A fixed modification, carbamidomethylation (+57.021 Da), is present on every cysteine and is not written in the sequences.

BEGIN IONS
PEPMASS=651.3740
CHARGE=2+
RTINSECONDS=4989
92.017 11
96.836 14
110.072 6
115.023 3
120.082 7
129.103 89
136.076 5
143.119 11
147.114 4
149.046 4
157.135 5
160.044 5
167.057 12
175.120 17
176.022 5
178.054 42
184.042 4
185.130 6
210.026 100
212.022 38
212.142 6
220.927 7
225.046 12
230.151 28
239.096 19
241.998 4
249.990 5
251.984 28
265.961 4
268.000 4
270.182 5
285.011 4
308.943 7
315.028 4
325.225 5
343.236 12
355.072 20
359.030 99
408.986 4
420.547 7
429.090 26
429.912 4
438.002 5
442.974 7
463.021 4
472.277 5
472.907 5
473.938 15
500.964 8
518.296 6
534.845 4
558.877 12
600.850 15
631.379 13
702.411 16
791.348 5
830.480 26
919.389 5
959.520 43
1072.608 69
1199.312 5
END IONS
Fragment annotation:
1072.608: y9
959.520: y8
230.151: b2
830.480: y7
175.120: y1
702.411: y6
600.850: y10++
631.379: y5
343.236: b3
212.142: b2-H2O
518.296: y4
325.225: b3-H2O
472.277: b4
Ranked matches: {"TKLEQAIELTR": "confident"}
Mods: none; Formula: C56H100N16O19; Calculated monoisotopic mass: 1300.7351 Da; Error: -1.2 ppm; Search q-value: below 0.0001; Neutral mass: 1300.733 Da

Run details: Peptides were produced with trypsin as the protease. Instrument | Q Exactive.